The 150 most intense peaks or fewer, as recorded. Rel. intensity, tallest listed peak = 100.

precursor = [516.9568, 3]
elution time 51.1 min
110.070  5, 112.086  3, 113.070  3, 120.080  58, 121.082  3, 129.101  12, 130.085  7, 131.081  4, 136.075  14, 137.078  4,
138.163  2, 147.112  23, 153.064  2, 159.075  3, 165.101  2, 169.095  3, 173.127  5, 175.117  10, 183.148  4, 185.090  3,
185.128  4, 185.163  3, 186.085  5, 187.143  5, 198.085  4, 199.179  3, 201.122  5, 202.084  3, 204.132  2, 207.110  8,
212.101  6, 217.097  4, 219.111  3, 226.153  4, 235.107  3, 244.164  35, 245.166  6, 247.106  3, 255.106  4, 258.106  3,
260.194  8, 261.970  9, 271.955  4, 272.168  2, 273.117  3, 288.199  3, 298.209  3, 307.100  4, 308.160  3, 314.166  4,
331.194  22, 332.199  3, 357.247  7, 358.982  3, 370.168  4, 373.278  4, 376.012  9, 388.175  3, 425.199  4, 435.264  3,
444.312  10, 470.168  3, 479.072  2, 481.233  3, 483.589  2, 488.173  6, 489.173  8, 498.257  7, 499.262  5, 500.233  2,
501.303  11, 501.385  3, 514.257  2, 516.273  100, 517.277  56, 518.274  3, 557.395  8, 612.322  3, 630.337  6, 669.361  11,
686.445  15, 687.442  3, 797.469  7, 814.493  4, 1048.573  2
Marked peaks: 147.112 y1 +K | 260.194 y2 +L | 373.278 y3 +L | 187.143 y3++ | 444.312 y4 +A | 557.395 y5 +I | 686.445 y6 +E | 814.493 y7 +Q | 1048.573 y9 +SF | 159.075 b2 +AS | 388.175 b4 +QT | 129.101 y1-H2O | 130.085 y1-NH3 | 797.469 y7-NH3 | 370.168 b4-H2O | 131.081 a2 | 298.209 internal-IAL | 314.166 internal-EIA | 120.080 imm F | 121.082 imm F isotope | 687.442 y6 isotope
Top hit: ASQTLSFQEIALLK
Match probability: 99%
Calculated monoisotopic mass: 1547.8559 Da
Share of listed intensity explained: 29%
Protein's organism: Homo sapiens
Precursor neutral mass: 1547.849 Da
Order taken from the database: A1-S2, Q3-T4, S6-F7

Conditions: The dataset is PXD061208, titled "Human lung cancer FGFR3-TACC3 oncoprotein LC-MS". The biological material was derived from Homo sapiens. Conditions of this sample: strain: A549; material: cell lysate immunoprecipitate; genotype: FGFR3 overexpression; extract: anti-FLAG immunoprecipitation. The digest was prepared with trypsin. Run on Orbitrap Exploris 480, fragmented with HCD.